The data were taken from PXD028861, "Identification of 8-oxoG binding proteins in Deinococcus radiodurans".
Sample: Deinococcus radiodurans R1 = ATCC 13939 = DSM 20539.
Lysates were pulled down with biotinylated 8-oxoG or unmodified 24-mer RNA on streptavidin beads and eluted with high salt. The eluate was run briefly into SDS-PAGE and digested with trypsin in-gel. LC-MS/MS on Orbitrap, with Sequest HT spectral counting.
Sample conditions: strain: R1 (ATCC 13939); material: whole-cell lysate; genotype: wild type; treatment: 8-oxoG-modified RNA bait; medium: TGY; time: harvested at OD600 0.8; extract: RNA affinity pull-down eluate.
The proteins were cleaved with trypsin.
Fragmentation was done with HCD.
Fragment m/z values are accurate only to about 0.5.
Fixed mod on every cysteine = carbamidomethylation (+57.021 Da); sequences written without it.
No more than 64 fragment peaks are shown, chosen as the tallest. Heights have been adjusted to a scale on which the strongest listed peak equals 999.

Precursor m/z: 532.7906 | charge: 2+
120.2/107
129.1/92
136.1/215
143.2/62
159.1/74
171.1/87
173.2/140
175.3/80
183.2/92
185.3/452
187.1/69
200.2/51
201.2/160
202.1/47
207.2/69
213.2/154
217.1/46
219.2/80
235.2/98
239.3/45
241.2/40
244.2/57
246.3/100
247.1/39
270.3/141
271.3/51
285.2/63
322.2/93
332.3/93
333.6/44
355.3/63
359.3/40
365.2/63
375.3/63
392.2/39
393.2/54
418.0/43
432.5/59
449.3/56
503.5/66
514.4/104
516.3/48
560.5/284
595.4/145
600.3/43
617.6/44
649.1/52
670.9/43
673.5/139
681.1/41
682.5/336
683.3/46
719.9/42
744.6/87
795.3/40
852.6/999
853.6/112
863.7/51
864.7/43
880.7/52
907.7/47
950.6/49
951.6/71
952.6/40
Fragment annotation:
175.3,y1 +R
246.3,y2 +A
375.3,y3 +E
595.4,y5 +GY
682.5,y6 +S
852.6,y8 +GL
951.6,y9 +V
213.2,b2 +LV
270.3,b3 +G
185.3,a2
355.3,a4
136.1,Imm-Y
853.6,y8 iso1
952.6,y9 iso1
Peptide call: LVGLSGYEAR (99%)
PTMs: none
Monoisotopic mass: 1063.5662 Da
Mass error: +0.4 ppm
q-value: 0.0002
Measured neutral mass: 1063.567 Da